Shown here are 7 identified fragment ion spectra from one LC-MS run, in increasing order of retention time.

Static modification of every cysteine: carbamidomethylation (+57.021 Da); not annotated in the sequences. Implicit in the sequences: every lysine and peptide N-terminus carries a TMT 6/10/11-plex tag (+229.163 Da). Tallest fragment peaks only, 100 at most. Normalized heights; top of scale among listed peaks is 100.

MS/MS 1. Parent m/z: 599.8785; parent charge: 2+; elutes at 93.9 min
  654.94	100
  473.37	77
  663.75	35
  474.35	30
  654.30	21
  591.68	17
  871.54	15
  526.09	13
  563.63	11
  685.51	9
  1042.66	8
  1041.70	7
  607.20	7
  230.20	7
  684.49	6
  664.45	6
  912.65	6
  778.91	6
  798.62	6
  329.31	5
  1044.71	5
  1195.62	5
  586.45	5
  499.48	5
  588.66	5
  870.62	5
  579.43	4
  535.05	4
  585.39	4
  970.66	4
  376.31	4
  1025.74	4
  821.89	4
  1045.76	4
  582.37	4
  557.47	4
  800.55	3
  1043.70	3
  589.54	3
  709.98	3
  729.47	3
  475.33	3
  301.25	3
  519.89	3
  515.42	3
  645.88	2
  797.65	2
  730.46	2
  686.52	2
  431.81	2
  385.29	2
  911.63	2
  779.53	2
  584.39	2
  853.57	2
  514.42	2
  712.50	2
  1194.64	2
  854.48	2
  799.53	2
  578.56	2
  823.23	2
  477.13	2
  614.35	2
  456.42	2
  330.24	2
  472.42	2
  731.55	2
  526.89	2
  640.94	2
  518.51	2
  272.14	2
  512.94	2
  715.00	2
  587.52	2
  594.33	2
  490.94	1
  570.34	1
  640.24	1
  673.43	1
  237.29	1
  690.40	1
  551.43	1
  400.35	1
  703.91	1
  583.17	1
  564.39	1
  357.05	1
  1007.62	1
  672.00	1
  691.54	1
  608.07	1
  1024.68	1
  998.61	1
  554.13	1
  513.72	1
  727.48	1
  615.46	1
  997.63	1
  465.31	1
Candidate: VANAVINLR (good)
Peak labels: y4 515.42 | y6 685.51 | y8 870.62 | b1 329.31 | b3 514.42 | b4 585.39 | b5 684.49 | b6 797.65 | b7 911.63 | y3-NH3 385.29 | y8-NH3 853.57 | b6-H2O 779.53 | a1 301.25 | y6 iso1 686.52

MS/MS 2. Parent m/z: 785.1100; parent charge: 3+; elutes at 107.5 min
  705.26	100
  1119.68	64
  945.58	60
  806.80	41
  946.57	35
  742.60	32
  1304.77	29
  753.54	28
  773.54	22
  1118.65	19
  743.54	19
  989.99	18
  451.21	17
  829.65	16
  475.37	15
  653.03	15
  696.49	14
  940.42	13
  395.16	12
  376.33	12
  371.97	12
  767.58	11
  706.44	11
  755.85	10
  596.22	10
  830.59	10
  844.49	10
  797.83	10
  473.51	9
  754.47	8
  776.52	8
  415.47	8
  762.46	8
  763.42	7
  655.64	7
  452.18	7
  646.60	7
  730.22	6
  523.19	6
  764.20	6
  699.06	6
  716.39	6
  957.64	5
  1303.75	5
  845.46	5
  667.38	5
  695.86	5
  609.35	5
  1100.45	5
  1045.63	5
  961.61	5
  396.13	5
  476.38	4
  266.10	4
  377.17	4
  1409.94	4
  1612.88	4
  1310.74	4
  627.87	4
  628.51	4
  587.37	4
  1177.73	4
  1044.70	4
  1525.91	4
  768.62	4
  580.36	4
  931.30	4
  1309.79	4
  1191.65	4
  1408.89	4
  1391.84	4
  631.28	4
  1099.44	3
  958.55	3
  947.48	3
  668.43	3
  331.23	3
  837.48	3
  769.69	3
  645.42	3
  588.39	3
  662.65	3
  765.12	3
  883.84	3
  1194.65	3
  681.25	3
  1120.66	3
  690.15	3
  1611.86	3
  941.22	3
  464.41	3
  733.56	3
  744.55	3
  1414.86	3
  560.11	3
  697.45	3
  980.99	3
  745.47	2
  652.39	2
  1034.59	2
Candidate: ASAGAEQTPGPLSQSPGLVK (firm)
Peak labels: y1 376.33 | y2 475.37 | y5 742.60 | y5++ 371.97 | y6 829.65 | y6++ 415.47 | y7 957.64 | y8 1044.70 | y10++ 627.87 | y12 1408.89 | y12++ 705.26 | y13++ 755.85 | b5 587.37 | b6 716.39 | b7 844.49 | b8 945.58 | b8++ 473.51 | b12 1309.79 | b13++ 699.06 | b15 1611.86 | b15++ 806.80 | b18++ 940.42 | b19++ 989.99 | y12-NH3 1391.84 | y1 iso1 377.17 | y2 iso1 476.38 | y5 iso1 743.54 | y6 iso1 830.59 | b7 iso1 845.46 | b8 iso1 946.57 | y7 iso1 958.55

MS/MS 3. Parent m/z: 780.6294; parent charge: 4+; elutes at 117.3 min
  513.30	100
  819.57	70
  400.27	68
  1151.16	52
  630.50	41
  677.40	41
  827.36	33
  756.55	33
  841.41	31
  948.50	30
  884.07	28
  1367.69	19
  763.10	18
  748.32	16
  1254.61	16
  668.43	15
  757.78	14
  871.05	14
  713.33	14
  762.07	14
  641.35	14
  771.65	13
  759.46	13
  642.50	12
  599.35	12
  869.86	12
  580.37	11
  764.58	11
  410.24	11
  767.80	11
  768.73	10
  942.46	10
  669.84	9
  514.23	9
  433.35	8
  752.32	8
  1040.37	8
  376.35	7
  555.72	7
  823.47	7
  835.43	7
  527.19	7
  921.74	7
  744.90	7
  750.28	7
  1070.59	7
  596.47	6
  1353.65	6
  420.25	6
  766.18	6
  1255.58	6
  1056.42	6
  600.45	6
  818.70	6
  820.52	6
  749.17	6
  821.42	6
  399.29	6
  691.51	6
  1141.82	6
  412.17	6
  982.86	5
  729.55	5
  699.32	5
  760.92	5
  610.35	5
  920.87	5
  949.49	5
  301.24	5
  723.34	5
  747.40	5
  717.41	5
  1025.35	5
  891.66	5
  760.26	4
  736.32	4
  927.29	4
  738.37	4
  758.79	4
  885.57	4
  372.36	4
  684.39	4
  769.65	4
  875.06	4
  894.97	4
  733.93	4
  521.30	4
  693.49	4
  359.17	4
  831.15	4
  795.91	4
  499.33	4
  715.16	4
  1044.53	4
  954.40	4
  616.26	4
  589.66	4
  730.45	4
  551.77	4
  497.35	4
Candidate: AVPPPQPQM[Oxidation]FGEELPDAQDGEQPGPSR (firm)
Peak labels: y3 359.17 | y5 513.30 | y6 641.35 | y8 827.36 | y9 942.46 | y10 1070.59 | y13 1353.65 | y13++ 677.40 | y14++ 733.93 | y21++ 1151.16 | b1 301.24 | b2 400.27 | b3 497.35 | b5 691.51 | b6 819.57 | b6++ 410.24 | b8 1044.53 | b10++ 669.84 | b12++ 763.10 | b14++ 884.07 | y7-H2O 752.32 | y13-H2O++ 668.43 | y23-H2O++ 1254.61 | a2 372.36 | y5 iso1 514.23 | b6 iso1 820.52

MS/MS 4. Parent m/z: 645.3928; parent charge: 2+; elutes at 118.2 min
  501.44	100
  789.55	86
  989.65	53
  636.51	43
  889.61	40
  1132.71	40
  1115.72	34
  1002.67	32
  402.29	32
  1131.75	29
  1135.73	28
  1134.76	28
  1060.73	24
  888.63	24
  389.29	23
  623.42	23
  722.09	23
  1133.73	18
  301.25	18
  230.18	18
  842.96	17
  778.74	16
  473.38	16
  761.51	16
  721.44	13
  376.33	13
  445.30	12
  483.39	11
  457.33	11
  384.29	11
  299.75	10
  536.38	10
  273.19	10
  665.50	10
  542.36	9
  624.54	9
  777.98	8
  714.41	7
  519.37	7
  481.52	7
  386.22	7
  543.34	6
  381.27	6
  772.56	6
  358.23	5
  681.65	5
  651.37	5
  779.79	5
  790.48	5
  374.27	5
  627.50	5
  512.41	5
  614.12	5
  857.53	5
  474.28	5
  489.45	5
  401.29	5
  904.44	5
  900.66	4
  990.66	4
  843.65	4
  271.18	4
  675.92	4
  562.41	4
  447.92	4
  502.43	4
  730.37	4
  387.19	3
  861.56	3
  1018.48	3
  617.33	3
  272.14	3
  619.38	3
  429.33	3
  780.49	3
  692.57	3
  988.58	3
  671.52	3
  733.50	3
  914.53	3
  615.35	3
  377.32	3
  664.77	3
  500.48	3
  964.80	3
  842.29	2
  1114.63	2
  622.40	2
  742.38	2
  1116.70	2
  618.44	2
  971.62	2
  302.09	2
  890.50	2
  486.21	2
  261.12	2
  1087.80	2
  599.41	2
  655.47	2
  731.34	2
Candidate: ATVPYQLLR (firm)
Peak labels: y3 401.29 | y5 692.57 | y6 789.55 | y7 888.63 | y8 989.65 | b1 301.25 | b2 402.29 | b3 501.44 | b5 761.51 | b6 889.61 | b7 1002.67 | b8 1115.72 | y4-NH3 512.41 | y8-H2O 971.62 | b3-H2O 483.39 | a1 273.19 | a2 374.27 | a3 473.38 | a5 733.50 | a6 861.56 | b2-H2O or y3-NH3 384.29 | prec-H2O++ 636.51 | b3 iso1 502.43 | y6 iso1 790.48 | b6 iso1 890.50 | y8 iso1 990.66 | b8 iso1 1116.70

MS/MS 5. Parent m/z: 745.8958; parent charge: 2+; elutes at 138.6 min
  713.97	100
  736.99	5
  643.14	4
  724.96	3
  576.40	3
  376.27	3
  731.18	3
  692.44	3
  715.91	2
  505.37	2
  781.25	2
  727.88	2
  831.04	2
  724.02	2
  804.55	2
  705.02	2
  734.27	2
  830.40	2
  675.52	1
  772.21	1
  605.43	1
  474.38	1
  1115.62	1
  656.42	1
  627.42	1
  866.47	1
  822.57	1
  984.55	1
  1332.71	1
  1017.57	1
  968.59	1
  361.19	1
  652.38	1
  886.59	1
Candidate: MIMSFEM[Oxidation]K (good)
Peak labels: y1 376.27 | y3 652.38 | b4 692.44 | b6 968.59 | b7 1115.62 | y2-H2O 505.37 | prec-H2O++ 736.99

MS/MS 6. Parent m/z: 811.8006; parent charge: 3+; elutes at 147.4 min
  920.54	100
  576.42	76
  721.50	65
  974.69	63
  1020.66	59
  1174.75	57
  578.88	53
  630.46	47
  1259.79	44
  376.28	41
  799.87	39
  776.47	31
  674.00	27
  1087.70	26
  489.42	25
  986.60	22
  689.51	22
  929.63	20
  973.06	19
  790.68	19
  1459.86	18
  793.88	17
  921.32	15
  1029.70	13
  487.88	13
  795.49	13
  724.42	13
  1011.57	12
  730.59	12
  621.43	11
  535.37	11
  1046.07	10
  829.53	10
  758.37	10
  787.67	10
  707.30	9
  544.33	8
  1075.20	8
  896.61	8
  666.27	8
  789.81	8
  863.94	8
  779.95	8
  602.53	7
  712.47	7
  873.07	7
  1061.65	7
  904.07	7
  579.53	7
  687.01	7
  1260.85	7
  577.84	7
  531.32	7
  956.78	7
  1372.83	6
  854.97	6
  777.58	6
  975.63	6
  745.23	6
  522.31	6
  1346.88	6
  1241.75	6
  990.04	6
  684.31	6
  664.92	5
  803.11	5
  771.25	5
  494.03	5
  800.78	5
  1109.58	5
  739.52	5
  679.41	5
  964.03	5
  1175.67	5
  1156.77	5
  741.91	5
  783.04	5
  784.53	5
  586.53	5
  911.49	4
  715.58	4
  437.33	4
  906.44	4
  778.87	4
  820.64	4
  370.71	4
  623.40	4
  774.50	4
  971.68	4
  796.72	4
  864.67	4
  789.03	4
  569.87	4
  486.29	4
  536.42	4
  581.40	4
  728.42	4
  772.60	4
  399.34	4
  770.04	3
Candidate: TATVSSPLTSPTSPSTLSLK (firm)
Peak labels: y1 376.28 | y2 489.42 | y3 576.42 | y4 689.51 | y5 790.68 | y7 974.69 | y7++ 487.88 | y8 1061.65 | y10 1259.79 | y10++ 630.46 | y11 1346.88 | y11++ 674.00 | y12++ 724.42 | y14++ 829.53 | b4 602.53 | b6 776.47 | b8 986.60 | b9 1087.70 | b9++ 544.33 | b10 1174.75 | b12 1372.83 | b12++ 687.01 | b13 1459.86 | b13++ 730.59 | b17++ 929.63 | b18++ 973.06 | b19++ 1029.70 | y10-H2O 1241.75 | y10-H2O++ 621.43 | b10-H2O++ 578.88 | b13-H2O++ 721.50 | b17-H2O++ 920.54 | b19-H2O++ 1020.66 | b6 iso1 777.58 | y7 iso1 975.63 | b10 iso1 1175.67 | y10 iso1 1260.85

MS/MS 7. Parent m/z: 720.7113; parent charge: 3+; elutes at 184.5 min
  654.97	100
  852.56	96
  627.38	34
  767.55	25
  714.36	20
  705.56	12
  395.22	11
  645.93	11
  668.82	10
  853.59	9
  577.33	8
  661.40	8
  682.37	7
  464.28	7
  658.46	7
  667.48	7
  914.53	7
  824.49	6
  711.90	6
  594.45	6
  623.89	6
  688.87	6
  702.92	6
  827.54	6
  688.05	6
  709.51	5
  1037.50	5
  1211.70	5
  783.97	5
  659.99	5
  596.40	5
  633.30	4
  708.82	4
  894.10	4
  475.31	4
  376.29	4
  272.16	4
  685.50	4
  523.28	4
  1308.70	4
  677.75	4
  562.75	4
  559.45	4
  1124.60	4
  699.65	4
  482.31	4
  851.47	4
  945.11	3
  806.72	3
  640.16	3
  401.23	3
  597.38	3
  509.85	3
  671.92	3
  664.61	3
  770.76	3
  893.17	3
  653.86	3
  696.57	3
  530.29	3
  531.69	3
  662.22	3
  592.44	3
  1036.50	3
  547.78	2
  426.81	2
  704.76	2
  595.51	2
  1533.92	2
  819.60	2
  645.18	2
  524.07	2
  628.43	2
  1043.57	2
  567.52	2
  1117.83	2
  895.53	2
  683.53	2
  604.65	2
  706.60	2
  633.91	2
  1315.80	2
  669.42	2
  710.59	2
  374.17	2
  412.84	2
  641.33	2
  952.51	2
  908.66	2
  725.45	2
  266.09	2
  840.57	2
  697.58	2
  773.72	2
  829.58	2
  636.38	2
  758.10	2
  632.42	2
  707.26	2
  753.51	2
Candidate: GASFLFPPAESLSPEEPR (firm)
Peak labels: y2 272.16 | y3 401.23 | y4 530.29 | y5 627.38 | y6 714.36 | y7 827.54 | y8 914.53 | y9 1043.57 | y11 1211.70 | y12 1308.70 | y12++ 654.97 | b4 592.44 | b5 705.56 | b6 852.56 | b9 1117.83 | b9++ 559.45 | b10++ 623.89 | b11++ 667.48 | b13 1533.92 | b13++ 767.55 | b16++ 945.11 | y12-H2O++ 645.93 | y5 iso1 628.43 | b5 iso1 706.60 | b6 iso1 853.59

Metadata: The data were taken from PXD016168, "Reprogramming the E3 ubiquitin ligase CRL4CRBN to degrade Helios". organism=Homo sapiens. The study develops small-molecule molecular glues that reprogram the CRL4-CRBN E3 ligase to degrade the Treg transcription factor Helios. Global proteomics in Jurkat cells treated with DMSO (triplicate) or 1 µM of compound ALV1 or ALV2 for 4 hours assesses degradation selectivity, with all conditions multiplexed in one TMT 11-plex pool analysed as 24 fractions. Recorded for this sample: run type: fraction series; strain: Jurkat; material: cells; health: T-cell acute lymphoblastic leukemia cell line; time: 4 hours; tmt channels: vehicle (DMSO) x3, ALV1 1 µM, ALV2 1 µM; fraction: 13. Proteolysis was carried out with trypsin. The instrument was Orbitrap Fusion Lumos, and the fragmentation method was CID. Expect fragment mass errors of up to 0.5 m/z.